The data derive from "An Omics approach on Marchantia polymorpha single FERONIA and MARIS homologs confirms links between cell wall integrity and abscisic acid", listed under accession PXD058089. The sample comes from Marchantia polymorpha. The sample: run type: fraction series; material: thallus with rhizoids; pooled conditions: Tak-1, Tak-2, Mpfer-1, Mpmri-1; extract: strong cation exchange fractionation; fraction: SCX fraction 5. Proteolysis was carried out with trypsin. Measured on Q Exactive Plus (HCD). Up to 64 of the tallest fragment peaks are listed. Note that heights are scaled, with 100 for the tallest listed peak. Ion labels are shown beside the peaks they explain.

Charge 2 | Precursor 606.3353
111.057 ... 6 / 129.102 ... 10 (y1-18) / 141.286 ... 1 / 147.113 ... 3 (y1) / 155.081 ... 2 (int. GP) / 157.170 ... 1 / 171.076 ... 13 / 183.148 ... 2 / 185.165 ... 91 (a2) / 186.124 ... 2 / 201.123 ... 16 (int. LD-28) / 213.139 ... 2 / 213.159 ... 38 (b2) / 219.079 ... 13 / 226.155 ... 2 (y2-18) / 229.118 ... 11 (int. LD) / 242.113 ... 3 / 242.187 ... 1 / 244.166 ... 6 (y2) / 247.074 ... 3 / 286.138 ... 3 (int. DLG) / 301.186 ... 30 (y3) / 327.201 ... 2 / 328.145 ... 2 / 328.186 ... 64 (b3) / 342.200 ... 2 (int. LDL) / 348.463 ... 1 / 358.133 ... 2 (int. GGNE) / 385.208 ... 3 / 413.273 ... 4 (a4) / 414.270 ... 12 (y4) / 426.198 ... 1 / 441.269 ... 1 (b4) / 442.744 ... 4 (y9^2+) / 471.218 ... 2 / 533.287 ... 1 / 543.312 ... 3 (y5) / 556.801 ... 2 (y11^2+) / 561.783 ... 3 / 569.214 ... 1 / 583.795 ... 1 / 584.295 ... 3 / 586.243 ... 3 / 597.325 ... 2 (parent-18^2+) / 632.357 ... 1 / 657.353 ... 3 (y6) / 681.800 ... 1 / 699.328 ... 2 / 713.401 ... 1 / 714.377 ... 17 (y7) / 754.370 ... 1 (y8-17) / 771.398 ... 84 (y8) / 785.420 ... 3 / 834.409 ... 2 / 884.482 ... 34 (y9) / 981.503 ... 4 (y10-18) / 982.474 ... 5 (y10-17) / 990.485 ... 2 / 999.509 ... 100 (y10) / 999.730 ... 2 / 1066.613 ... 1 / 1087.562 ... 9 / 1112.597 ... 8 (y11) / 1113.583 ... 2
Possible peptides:
1. VLDLGGNEIGPK (firm)
Mods: none | Elemental formula: C53H90N14O18 | Monoisotopic mass: 1210.6558 Da | Mass error: +0.2 ppm | Neutral mass: 1210.656 Da | Residues whose order the peaks leave open: none